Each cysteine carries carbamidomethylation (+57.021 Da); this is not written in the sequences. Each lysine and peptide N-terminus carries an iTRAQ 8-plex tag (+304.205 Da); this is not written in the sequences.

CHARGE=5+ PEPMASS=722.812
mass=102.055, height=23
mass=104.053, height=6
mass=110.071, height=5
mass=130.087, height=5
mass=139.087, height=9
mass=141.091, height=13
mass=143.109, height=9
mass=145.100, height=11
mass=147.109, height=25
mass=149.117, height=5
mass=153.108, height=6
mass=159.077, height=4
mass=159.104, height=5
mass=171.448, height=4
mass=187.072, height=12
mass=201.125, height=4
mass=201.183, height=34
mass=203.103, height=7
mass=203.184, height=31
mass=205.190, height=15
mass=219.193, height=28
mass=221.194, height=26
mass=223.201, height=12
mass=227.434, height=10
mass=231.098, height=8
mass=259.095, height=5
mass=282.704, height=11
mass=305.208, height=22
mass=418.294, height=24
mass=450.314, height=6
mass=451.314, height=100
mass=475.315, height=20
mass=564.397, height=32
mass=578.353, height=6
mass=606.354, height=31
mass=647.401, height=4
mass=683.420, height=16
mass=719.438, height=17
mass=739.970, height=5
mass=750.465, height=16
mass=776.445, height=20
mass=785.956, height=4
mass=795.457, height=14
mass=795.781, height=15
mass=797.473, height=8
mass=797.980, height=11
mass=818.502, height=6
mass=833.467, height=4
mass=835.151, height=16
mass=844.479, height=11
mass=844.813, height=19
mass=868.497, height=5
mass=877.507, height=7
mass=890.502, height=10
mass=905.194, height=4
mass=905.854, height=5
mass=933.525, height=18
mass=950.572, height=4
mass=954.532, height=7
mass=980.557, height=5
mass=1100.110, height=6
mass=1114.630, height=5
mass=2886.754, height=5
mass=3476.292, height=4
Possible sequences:
- LGMIVDKIDADKDGFVTEGELK, probability 99%
PTMs: only the fixed ones
Chemical formula: C133[13C]28H269N37[15N]4O48S
Intensity explained: 58%
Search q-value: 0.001
Residues whose order the peaks leave open: A10-D11, K12-D13, T17-E18, G19-E20
Annotation:
102.055 immonium E
104.053 immonium M
159.077 DA-CO internal
187.072 DA internal
203.103 TE-CO internal
231.098 TE internal
282.704 y2++
305.208 whole tag
418.294 b1
451.314 y1
475.315 b2
564.397 y2
578.353 a3
606.354 b3
647.401 VDK internal
683.420 b7++
719.438 b4
739.970 b8++
750.465 y4
776.445 b13+++
795.457 b14+++
797.473 b9++
797.980 b9++ iso1
818.502 b5
844.479 b15+++
844.813 b15+++ iso1
877.507 b16+++
890.502 b11++
933.525 b6
980.557 y6

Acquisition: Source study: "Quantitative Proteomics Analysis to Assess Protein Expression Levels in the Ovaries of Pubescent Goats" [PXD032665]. Taxon: Capra hircus. Sample details: strain: Anhui white goat; material: ovary; itraq mix: prepubertal and pubertal ovaries. Peptides were produced with trypsin as the protease. The spectra were recorded on Q Exactive HF.